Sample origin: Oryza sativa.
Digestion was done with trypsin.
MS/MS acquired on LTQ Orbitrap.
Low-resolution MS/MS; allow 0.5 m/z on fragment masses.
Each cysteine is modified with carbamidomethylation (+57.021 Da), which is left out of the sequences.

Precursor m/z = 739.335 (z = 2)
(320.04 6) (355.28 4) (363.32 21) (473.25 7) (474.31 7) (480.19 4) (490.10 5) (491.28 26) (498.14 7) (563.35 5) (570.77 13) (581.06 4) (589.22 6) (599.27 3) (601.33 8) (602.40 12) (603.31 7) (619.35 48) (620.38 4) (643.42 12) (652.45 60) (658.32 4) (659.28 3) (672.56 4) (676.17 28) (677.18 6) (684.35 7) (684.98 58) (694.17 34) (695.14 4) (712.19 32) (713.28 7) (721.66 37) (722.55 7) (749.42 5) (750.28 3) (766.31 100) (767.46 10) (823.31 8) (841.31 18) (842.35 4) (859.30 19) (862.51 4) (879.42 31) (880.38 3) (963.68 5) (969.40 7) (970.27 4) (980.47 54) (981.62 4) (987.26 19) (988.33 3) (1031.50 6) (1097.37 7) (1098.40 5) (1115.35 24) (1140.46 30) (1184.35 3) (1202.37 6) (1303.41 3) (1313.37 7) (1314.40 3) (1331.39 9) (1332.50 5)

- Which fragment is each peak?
  363.32 y3 +SEK
491.28 y4 +Q
619.35 y5 +Q
766.31 y6 +F
879.42 y7 +L
980.47 y8 +T
1140.46 y9 +C
570.77 y9^2
652.45 y10^2 +Y
498.14 b4
599.27 b5 +T
712.19 b6 +L
859.30 b7 +F
987.26 b8 +Q
1115.35 b9 +Q
1202.37 b10 +S
1331.39 b11 +E
473.25 y4-H2O
474.31 y4-NH3
601.33 y5-H2O
749.42 y6-NH3
862.51 y7-NH3
643.42 y10-H2O^2
320.04 b3-H2O
480.19 b4-H2O
581.06 b5-H2O
694.17 b6-H2O
841.31 b7-H2O
969.40 b8-H2O
1097.37 b9-H2O
1184.35 b10-H2O
1313.37 b11-H2O
620.38 y5 iso1
695.14 b6-H2O iso1
713.28 b6 iso1
750.28 y6-NH3 iso1
767.46 y6 iso1
842.35 b7-H2O iso1
880.38 y7 iso1
981.62 y8 iso1
988.33 b8 iso1
1332.50 b11 iso1

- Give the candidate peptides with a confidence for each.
  #1 SSYCTLFQQSEK (99%)

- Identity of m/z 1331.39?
  The peak at m/z 1331.39 comes from b11, that is, the first 11 residues (SSYCTLFQQSE), charge 1+.

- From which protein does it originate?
  DNA-directed RNA polymerase subunit beta (LOC_Os03g44484, Q10G20), residues 197 to 208 (shared; other genes: 1).

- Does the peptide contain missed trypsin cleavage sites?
  No missed sites.